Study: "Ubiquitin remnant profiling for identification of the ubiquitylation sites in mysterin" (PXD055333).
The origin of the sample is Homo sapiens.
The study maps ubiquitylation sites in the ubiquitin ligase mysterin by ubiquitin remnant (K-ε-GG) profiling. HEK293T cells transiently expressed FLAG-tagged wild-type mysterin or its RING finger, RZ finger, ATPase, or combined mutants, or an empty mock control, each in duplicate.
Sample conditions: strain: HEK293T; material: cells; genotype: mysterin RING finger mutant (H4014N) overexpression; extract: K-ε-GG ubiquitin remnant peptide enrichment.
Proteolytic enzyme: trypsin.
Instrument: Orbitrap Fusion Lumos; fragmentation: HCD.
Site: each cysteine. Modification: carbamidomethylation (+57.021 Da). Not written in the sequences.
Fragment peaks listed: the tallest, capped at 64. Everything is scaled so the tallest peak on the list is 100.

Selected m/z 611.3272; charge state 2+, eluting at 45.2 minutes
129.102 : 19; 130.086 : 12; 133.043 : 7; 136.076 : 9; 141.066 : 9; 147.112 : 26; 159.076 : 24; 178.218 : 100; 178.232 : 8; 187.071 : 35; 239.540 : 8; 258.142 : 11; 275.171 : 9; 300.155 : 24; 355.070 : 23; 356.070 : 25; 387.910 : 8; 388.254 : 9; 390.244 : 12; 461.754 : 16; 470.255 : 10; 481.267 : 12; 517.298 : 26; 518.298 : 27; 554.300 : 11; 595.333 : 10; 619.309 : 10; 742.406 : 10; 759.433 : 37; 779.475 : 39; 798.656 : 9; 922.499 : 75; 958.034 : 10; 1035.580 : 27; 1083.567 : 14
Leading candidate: GELYK(+114.04)ELQK
Conf.: secure, 99%
Modified residues: a diglycine remnant of ubiquitin on K5
Elemental formula: C54H88N14O18
Bond coverage: 7 of 8
Observed mass: 1220.640 Da
Order not shown by the fragments: G1-E2
Fragment assignments: y1-H2O (129.102), y1-NH3 (130.086), imm. Y (136.076), y1 (147.112), a2 (159.076), b2 (187.071), y2-NH3 (258.142), y2 (275.171), b3 (300.155), y3 (388.254), y6^2+ (461.754), y4 (517.298), y7^2+ (518.298), y5-NH3 (742.406), y5 (759.433), y6 (922.499), y7 (1035.580)